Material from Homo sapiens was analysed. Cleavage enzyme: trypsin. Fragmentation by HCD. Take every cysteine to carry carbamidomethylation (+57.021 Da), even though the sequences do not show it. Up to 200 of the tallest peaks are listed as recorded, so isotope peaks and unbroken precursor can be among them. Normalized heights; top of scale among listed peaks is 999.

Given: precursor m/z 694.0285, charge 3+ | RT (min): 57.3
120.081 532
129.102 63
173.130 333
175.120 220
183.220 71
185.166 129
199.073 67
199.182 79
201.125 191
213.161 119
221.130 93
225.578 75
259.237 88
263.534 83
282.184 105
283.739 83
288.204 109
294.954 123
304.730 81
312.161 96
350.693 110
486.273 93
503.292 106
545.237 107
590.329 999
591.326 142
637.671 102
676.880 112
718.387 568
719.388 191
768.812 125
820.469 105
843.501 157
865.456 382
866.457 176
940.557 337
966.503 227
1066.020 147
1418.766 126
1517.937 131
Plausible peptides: {"LSLQDQ[+0.9840]VDTLTFQSQSLR": "30%", "LSLQ[+0.9840]DQVDTLTFQSQSLR": "30%", "LSLQDQVDTLTFQSQSLR picked at isotope +1": "25%"}
Measured neutral mass: 2079.064 Da
Fragment ions for the first candidate: 590.329 = y5; 718.387 = y6; 120.081 = imm(F); 865.456 = y7; 173.130 = a2; 966.503 = y8; 175.120 = y1; 719.388 = y6 iso1; 201.125 = b2; 866.457 = y7 iso1; 350.693 = y6-H2O^2; 288.204 = y2; 503.292 = y4; 486.273 = y4-NH3